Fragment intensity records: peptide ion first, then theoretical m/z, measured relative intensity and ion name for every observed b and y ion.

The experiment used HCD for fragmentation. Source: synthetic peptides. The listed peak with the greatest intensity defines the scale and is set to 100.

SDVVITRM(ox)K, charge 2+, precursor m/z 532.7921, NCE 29
147.113	8	y1
203.066	23	b2
294.148	3	y2
302.135	100	b3
332.694	4	y5++
382.228	35	y6++
401.203	27	b4
431.763	71	y7++
450.249	11	y3
489.276	23	y8++
514.287	4	b5
551.297	41	y4
664.381	87	y5
763.449	64	y6
862.518	11	y7
918.471	3	b8

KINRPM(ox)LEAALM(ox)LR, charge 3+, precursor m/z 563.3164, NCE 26
175.119	5	y1
242.186	3	b2
288.203	2	y2
310.183	1	y5++
345.702	1	y6++
378.713	3	b6++
435.255	7	b7++
499.776	19	b8++
512.330	2	b4
535.295	11	b9++
548.323	12	y4
570.813	7	b10++
588.809	5	y10++
619.360	12	y5
627.355	4	b11++
666.860	6	y11++
690.397	19	y6
700.873	4	b12++
723.881	85	y12++
757.415	1	b13++
780.423	100	y13++
819.439	6	y7
932.523	2	y8

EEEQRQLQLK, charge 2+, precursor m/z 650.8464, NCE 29
147.113	79	y1
259.092	15	b2
260.197	80	y2
388.255	26	y3
400.680	7	b6++
457.222	10	b7++
457.283	31	y7++
501.340	8	y4
521.252	38	b8++
577.794	7	b9++
586.325	39	y9++
629.398	6	y5
672.295	13	b5
800.353	21	b6
913.437	51	b7
1041.496	100	b8
1154.580	59	b9

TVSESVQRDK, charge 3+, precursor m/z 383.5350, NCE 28
147.113	6	y1
201.123	24	b2
262.140	4	y2
366.704	35	y6++
431.225	13	y7++
474.741	100	y8++
524.275	6	y9++
546.299	36	y4
645.368	22	y5
732.400	89	y6
861.442	12	y7

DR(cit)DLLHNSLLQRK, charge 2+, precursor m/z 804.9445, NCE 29
303.214	11	y2
388.146	34	b3
498.291	28	y8++
501.230	20	b4
544.357	18	y4
554.833	25	y9++
611.375	43	y10++
668.888	89	y11++
731.892	7	b12++
744.473	22	y6
747.431	33	y12++
858.516	67	y7
995.574	100	y8
1108.659	37	y9
1221.743	10	y10
1336.770	11	y11

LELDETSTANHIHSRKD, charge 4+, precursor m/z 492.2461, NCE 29
243.134	68	b2
356.218	4	b3
393.539	2	y10+++
446.741	2	y7++
456.232	5	y12+++
471.245	6	b4
503.762	1	y8++
505.273	1	y4
537.589	9	y14+++
539.281	8	y9++
575.283	16	y15+++
589.805	49	y10++
600.288	8	b5
633.321	19	y11++
642.332	6	y5
683.845	72	y12++
731.352	2	b13++
748.366	56	y13++
774.868	2	b14++
788.367	13	b7
805.880	100	y14++

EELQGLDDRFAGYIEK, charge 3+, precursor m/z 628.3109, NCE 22
259.092	7	b2
372.177	2	b3
492.269	1	y8++
500.235	1	b4
549.783	8	y9++
607.296	26	y10++
609.324	3	y5
663.838	7	y11++
680.361	2	y6
692.349	100	y12++
756.378	27	y13++
812.920	23	y14++
877.441	1	y15++

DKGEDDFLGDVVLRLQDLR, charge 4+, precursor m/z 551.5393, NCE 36
175.119	14	y1
244.129	4	b2
288.203	92	y2
400.741	1	y6++
403.230	1	y3
430.193	6	b4
457.283	12	y7++
506.817	26	y8++
531.289	1	y4
545.220	9	b5
556.351	33	y9++
613.864	15	y10++
642.375	100	y11++
644.373	5	y5
660.247	27	b6
698.917	17	y12++
807.316	30	b7
1092.448	3	b10

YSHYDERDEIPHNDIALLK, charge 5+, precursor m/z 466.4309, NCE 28
147.113	53	y1
187.144	3	y3++
251.103	2	b2
260.197	40	y2
333.630	2	b5++
373.281	28	y3
388.162	9	b3
444.318	36	y4
510.795	10	y9++
514.892	5	b12+++
552.906	7	b13+++
554.965	30	y14+++
557.402	7	y5
591.248	100	b14+++
593.307	2	y15+++
598.236	23	b9++
628.943	11	b15+++
647.662	16	y16+++
652.622	6	b16+++
654.778	14	b10++
666.252	19	b5
672.429	8	y6
703.305	9	b11++
786.472	15	y7
886.369	6	b14++
1308.549	3	b10

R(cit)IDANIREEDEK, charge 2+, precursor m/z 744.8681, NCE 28
147.113	22	y1
271.176	6	b2
276.155	90	y2
391.182	8	y3
552.270	40	y9++
609.784	28	y10++
666.326	100	y11++
805.369	13	y6
918.453	6	y7
1032.496	17	y8
1098.554	5	b9
1103.533	22	y9
1213.581	37	b10
1218.560	68	y10
1331.644	21	y11
1342.623	8	b11

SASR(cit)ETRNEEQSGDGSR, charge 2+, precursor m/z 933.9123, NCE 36
159.076	6	b2
175.119	14	y1
246.108	4	b3
262.151	2	y2
319.172	100	y3
434.199	2	y4
491.221	6	y5
578.253	9	y6
668.298	31	y12++
706.311	15	y7
732.819	8	y13++
789.385	1	b7
835.354	15	y8
890.396	2	y16++
964.397	6	y9
1032.470	4	b9
1078.440	11	y10
1161.513	4	b10
1289.572	1	b11
1433.625	1	b13
1548.652	8	b14

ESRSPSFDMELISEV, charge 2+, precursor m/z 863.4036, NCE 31
118.086	3	y1
217.082	76	b2
247.129	6	y2
334.161	21	y3
453.701	5	b8++
519.221	17	b9++
560.329	5	y5
583.743	93	b10++
640.285	37	b11++
644.300	5	b6
740.343	7	b13++
791.368	8	b7
906.395	38	b8
1037.436	25	b9
1166.478	100	b10
1279.562	87	b11
1392.646	36	b12
1479.678	7	b13

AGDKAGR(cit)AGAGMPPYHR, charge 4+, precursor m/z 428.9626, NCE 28
129.066	11	b2
175.119	10	y1
244.093	1	b3
286.651	10	y4++
312.178	9	y2
335.177	100	y5++
372.188	4	b4
400.697	3	y6++
428.717	10	b10++
429.208	29	y7++
443.225	2	b5
464.727	2	y8++
475.241	3	y3
493.237	5	y9++
500.246	7	b6
571.275	5	b13++
572.294	51	y4
657.331	1	b7
669.347	80	y5
785.390	2	b9
857.409	6	y7
913.449	2	b11

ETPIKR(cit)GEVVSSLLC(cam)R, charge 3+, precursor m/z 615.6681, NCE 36
175.119	10	y1
231.098	10	b2
281.163	2	y4++
335.150	8	y2
448.234	25	y3
561.318	17	y4
648.350	35	y5
702.885	4	y12++
735.382	100	y6
807.953	3	y14++
834.450	36	y7
912.479	3	b8
933.519	10	y8
1011.547	1	b9
1062.561	2	y9
1119.583	18	y10
1276.668	3	y11